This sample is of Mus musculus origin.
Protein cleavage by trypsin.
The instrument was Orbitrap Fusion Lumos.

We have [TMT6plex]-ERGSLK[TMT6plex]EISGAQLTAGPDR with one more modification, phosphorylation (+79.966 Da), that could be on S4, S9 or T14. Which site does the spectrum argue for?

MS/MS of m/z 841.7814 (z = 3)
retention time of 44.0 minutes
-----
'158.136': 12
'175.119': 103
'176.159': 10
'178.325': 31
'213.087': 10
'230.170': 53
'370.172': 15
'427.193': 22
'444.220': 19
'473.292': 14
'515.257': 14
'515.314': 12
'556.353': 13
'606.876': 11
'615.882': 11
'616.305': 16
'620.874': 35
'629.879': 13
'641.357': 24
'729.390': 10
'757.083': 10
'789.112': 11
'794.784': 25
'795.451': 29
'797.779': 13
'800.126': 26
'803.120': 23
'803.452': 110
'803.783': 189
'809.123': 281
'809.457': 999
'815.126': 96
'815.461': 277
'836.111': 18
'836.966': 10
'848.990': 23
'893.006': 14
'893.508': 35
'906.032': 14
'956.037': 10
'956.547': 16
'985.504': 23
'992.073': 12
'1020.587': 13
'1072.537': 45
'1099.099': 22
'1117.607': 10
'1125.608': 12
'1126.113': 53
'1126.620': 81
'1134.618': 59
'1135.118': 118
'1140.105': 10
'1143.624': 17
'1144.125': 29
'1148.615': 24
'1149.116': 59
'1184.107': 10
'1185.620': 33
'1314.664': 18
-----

y11 at 1072.537, y12 at 1185.620 and y13 at 1314.664 can be matched with the modification on S4, but not with it on S9. Supporting ion data: y10 at 985.504, y11 at 1072.537 and y12 at 1185.620. Fit: S4, not T14. Position of the modification: S4. Written out: [TMT6plex]-ERGS[Phospho]LK[TMT6plex]EISGAQLTAGPDR.

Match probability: 99%
Fragment annotation:
175.119,y1
230.170,tag ion
370.172,b4^2
427.193,y4-17
444.220,y4
515.257,y5
515.314,b2
556.353,b6-98^2
616.305,y6
620.874,b7-98^2
641.357,b4-98
729.390,y7
809.123,p-98^3
836.111,p-17^3
848.990,b12-98^2
893.006,y15^2
956.037,y17-98^2
956.547,y17-98^2+i
985.504,y10
1072.537,y11
1117.607,b17^2
1185.620,y12
1314.664,y13